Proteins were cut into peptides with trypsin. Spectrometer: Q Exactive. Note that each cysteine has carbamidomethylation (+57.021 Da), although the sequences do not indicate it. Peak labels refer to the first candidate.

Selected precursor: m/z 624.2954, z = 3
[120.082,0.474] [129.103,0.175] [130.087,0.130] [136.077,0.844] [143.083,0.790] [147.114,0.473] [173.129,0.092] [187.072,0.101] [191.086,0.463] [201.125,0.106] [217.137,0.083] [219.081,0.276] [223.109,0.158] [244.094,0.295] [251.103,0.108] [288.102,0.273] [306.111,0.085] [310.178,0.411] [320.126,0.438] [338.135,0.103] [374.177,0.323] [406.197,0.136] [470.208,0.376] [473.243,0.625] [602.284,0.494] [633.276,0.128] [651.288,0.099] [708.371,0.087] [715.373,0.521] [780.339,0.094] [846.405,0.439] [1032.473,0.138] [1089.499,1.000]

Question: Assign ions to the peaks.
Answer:
129.103 → y_1-H2O
130.087 → y_1-NH3
136.077 → imm(Y)
147.114 → y_1
173.129 → internal SI-CO
187.072 → internal GE
191.086 → a_2
201.125 → internal SI
219.081 → b_2
223.109 → internal SY-CO
244.094 → internal GGE
251.103 → internal SY
288.102 → b_3-H2O
306.111 → b_3
310.178 → y_2
320.126 → internal SYS-H2O
338.135 → internal SYS
374.177 → internal EML
406.197 → internal LEY
473.243 → y_3
602.284 → y_4
651.288 → b_6-H2O
715.373 → y_5
846.405 → y_6
1032.473 → y_8
1089.499 → y_9

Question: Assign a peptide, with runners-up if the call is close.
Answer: SMSYSIIGGEMLEYYK
Assignment confidence: secure, 99%
Alternatives: none in contention

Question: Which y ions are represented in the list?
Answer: y1, y2, y3, y4, y5, y6, y8 and y9.